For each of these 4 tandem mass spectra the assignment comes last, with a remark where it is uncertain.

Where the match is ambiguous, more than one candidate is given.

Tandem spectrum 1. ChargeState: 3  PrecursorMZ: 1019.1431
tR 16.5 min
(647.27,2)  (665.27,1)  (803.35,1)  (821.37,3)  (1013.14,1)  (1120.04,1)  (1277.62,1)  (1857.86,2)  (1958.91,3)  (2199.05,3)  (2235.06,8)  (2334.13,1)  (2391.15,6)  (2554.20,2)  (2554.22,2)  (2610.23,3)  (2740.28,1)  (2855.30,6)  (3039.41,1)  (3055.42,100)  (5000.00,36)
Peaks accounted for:
1857.86	y17
1958.91	y18 +T
2235.06	y20 +YL
2334.13	y21 +V
2391.15	y22 +G
2554.22	y23 +Y
1277.62	y23++
2740.28	y25 +EG
2855.30	y26 +D
665.27	b6
821.37	b8 +GV
647.27	b6-H2O
803.35	b8-H2O
1013.14	parent-H2O+++
3055.42	parent
Shortlist:
- TVDEGYGVYLTYNLDGGDRTADVSAFTR	90%
Mods: none | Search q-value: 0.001 | Order not fixed by the main ion series: T1-V2, E4-G5, Y9-L10, Y12-R28

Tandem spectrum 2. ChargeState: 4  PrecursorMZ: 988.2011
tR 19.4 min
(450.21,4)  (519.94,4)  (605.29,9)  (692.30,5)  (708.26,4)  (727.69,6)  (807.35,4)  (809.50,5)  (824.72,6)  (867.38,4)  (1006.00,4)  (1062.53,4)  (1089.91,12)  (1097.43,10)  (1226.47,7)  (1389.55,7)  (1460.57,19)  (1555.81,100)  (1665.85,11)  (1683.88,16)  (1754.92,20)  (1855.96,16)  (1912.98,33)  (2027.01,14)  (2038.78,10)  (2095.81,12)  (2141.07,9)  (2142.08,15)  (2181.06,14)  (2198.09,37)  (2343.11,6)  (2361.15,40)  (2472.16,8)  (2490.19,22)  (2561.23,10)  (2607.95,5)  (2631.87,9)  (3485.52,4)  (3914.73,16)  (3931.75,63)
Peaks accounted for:
809.50	y7
1555.81	y14
1683.88	y15 +Q
1754.92	y16 +A
1855.96	y17 +T
1912.98	y18 +G
2027.01	y19 +N
2141.07	y20 +N
2198.09	y21 +G
2361.15	y22 +Y
2490.19	y23 +E
2561.23	y24 +A
605.29	b6
867.38	b8 +DF
1097.43	b10 +DD
1226.47	b11 +E
1389.55	b12 +Y
1460.57	b13 +A
1665.85	y15-H2O
1062.53	y20-NH3++
2181.06	y21-NH3
2343.11	y22-H2O
2472.16	y23-H2O
2142.08	y20 iso1
Shortlist:
- YGLDGVDFDDEYAEYGNNGTAQPNDSSFVHLVTALR	90%
Mods: none | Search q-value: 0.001 | Order not fixed by the main ion series: Y1-V6, D7-F8, P23-V29, H30-R36

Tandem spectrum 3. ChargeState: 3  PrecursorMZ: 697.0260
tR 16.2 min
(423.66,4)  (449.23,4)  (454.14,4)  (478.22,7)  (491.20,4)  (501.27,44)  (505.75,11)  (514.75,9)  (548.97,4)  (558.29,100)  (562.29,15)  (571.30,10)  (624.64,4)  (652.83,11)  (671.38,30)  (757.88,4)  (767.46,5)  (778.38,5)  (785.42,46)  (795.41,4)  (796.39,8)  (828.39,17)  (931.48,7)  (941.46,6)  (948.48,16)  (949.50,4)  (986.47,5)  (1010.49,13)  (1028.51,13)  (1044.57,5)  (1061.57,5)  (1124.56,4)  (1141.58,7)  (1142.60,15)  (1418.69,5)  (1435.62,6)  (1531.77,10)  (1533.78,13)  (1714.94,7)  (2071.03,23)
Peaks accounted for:
671.38	y6
785.42	y8 +GG
558.29	b5
652.83	b11++
1418.69	b13 +GG
1531.77	b14 +L
757.88	b14-NH3++
Shortlist:
- AETQKFERNSLGGLPENAK	60%

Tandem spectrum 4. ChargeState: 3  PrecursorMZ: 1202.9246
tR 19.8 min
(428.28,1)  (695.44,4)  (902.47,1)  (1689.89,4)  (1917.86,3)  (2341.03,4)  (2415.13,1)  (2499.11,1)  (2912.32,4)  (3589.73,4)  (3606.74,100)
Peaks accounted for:
428.28	y4
695.44	y7 +PGI
1689.89	y15
902.47	y16++ +N
1917.86	b17
2341.03	b20 +PYY
2499.11	b22 +GT
2912.32	b25 +WQV
3606.74	parent
Shortlist:
- LSYGGVDVSDKFDYAWNPYYGTWQVPGIALPK	60%

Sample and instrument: Proteins were cut into peptides with trypsin. MS/MS on timsTOF Pro, fragmentation by CID.